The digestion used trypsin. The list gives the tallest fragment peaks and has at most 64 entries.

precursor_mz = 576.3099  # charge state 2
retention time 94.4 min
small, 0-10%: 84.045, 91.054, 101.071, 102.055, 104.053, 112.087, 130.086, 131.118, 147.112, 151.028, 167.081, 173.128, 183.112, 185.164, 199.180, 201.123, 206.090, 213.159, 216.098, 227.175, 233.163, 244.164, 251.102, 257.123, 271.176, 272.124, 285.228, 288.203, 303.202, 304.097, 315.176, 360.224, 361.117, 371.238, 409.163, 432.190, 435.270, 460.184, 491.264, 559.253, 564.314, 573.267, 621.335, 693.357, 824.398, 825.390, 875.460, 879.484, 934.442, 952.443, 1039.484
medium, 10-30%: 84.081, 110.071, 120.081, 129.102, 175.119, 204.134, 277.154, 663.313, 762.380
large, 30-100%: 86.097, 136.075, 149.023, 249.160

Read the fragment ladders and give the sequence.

Precursor record: m/z 576.3099 | charge 2+ | neutral mass 1150.605 Da.

With water plus a proton (19.018) as the starting point, the y ladder from the C-terminus reads:
y1 147.112: +128.094 = K
y2 204.134: +57.022 = G
y3 303.202: +99.068 = V
y4 360.224: +57.022 = G
y5 491.264: +131.040 = M
y7 663.313: +172.049 = maybe D + G; order not shown
y8 762.380: +99.067 = V
y9 875.460: +113.080 = L/I
What remains between the final y ion and the whole peptide (MH+)? 276.15 = maybe L/I + Y; order not shown

Combined: [276.15 Da]LV[172.049 Da]MGVGK. These steps give only the mass of each gap. Read L as L or I.

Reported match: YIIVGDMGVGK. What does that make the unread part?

YI weighs 276.147, for the gap of 276.15.
GD weighs 172.048, for the gap of 172.049.
The peptide's calculated mass is 1150.606 Da.

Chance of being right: 99%
Fragment matches: 84.081 immonium K-NH3, 86.097 immonium L/I, 104.053 immonium M, 129.102 y1-H2O, 130.086 y1-NH3, 136.075 immonium Y, 147.112 y1, 185.164 int. IV-CO, 199.180 int. II-CO, 204.134 y2, 213.159 int. IV, 227.175 int. II, 249.160 a2, 272.124 int. VGD, 277.154 b2, 303.202 y3, 304.097 int. GDM, 360.224 y4, 361.117 int. GDMG, 491.264 y5, 663.313 y7, 762.380 y8, 875.460 y9
Likely interfering peptide: LSQMEEFIR (2+), giving 175.119 y1, 201.123 b2, 288.203 y2, 435.270 y3, 564.314 y4, 693.357 y5, 824.398 y6, 1039.484 y8